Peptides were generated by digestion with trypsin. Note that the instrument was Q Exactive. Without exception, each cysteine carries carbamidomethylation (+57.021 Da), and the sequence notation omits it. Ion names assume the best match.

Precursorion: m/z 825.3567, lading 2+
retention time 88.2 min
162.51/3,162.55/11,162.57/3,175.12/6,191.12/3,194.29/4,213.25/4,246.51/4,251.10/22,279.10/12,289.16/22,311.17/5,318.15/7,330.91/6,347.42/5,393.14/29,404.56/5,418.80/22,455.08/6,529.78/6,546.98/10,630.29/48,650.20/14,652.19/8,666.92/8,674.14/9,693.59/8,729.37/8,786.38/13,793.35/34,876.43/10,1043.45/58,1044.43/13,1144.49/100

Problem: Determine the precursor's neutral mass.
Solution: 1648.699 Da, from (m/z − 1.00728) × 2.

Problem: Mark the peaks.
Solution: y1+ +R 175.12, y2+ +N 289.16, y5+ +PED 630.29, y6+ +Y 793.35, y8+ +SY 1043.45, y9+ +T 1144.49, b2+ +DY 279.10, b3+ +N 393.14, a2+ 251.10

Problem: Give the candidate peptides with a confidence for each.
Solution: DYNITSYYPEDNR - almost certain, 99%